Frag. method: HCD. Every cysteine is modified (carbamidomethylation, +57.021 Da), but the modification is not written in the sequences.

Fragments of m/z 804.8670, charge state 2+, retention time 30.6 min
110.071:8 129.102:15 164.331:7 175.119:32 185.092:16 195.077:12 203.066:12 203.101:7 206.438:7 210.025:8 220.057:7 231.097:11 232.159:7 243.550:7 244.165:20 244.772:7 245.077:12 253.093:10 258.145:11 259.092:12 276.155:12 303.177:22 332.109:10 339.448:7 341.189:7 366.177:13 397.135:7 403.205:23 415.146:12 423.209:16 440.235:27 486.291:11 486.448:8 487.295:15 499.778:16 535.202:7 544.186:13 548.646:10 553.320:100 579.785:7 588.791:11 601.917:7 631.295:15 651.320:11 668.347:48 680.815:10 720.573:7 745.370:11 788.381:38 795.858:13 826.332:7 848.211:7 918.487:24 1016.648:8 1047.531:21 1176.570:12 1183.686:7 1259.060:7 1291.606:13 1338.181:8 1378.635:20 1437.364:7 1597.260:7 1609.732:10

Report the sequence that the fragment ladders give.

In neutral form, the 2+ precursor at m/z 804.8670 has a mass of 1607.719 Da.

y ladder from the C-terminus, baseline water + proton = 19.018:
y1 175.119: +156.101 = R
y2 303.177: +128.058 = Q
y3 440.235: +137.058 = H
y4 553.320: +113.085 = L/I
y5 668.347: +115.027 = D
y7 918.487: +250.140 = a gap that fits H + L/I (order open)
y8 1047.531: +129.044 = E
y9 1176.570: +129.039 = E
y10 1291.606: +115.036 = D
y11 1378.635: +87.029 = S
End of the y ladder to MH+: 230.09 = a gap that fits E + T, or M + V (order open)

These steps get as far as {230.09}SDEE{250.140}DLHQR, leaving the gaps open. Mass does not tell L from I, so L stands for either.

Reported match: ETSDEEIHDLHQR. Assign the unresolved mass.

230.09: ET, 230.090 by calculation
250.140: IH, 250.143 by calculation
Calculated mass 1607.718 Da; observed 1607.719 Da.

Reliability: near certain
Identified fragments: 175.119 y1 | 303.177 y2 | 440.235 y3 | 553.320 y4 | 668.347 y5 | 403.205 y6++ | 918.487 y7 | 1047.531 y8 | 1176.570 y9 | 588.791 y9++ | 1291.606 y10 | 1378.635 y11 | 231.097 b2 | 423.209 y3-NH3 | 651.320 y5-NH3 | 788.381 y6-NH3 | 579.785 y9-H2O++ | 680.815 y11-H2O++ | 415.146 b4-H2O | 544.186 b5-H2O | 203.101 a2 | 795.858 precursor-H2O++ | 203.066 SD internal | 245.077 DE internal | 253.093 HD internal | 259.092 EE internal | 332.109 SDE internal | 366.177 IHD internal | 110.071 imm(H)